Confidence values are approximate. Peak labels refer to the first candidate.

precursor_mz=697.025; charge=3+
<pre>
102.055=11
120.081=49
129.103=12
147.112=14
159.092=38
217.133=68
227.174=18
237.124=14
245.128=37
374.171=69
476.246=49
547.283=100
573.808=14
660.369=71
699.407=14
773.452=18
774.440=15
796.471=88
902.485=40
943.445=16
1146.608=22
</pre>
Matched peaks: 102.055 a1, 120.081 imm(F), 129.103 y1-18, 147.112 y1, 159.092 imm(W), 217.133 internal-PF-28, 227.174 internal-LL, 245.128 internal-PF, 374.171 internal-PFE, 476.246 y5, 547.283 y6, 573.808 y11^2, 660.369 y7, 773.452 y8, 902.485 y9, 943.445 b8, 1146.608 y11
Best candidate: EALQSDWLPFELLASGGQK, probability 90%
Molecular formula: C95H145N23O30 | Monoisotopic mass: 2088.0528 Da | Explained intensity: 83% | Backbone bonds with an ion: 7 of 18 | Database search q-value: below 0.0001 | Measured neutral mass: 2088.053 Da | Stretches of unproven order: E1-L8, P9-F10, S15-Q18

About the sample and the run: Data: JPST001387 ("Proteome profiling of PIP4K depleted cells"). The sample was prepared from Homo sapiens. Experimental condition: strain: U2OS; material: cells. The protease here was trypsin. The peptides were measured on Q Exactive.